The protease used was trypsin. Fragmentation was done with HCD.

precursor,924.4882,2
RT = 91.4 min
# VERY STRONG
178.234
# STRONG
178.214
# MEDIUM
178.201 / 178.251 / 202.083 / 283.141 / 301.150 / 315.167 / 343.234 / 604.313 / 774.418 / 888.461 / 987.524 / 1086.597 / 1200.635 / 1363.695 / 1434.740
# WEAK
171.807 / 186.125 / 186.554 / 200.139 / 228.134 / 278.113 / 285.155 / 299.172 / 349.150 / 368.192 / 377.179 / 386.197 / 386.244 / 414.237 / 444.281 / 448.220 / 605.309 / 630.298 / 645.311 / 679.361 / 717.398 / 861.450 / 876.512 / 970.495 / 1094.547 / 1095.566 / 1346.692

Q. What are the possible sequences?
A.
1. VSNIAYNVVNGIC[Carbamidomethyl]TPVK, probability 99%

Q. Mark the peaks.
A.
* 987.524 = y9
* 888.461 = y8
* 1363.695 = y12
* 1434.740 = y13
* 1200.635 = y11
* 343.234 = y3
* 301.150 = b3
* 774.418 = y7
* 604.313 = y5
* 283.141 = b3-H2O
* 1086.597 = y10
* 315.167 = int(SNI)
* 444.281 = y4
* 1346.692 = y12-NH3
* 970.495 = y9-NH3
* 414.237 = b4
* 377.179 = int(YNV)
* 285.155 = int(NGI)
* 448.220 = int(AYNV)
* 861.450 = b8
* 717.398 = y6
* 349.150 = int(AYN)
* 299.172 = int(NIA)

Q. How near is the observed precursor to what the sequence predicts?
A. That is an error of +0.4 ppm, since the calculated m/z is 924.4878.

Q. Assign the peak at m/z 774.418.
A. Ion: y7. m/z: 774.418. Corresponds to the last 7 residues (GICTPVK), charge 1+.

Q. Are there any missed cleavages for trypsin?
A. The peptide contains none.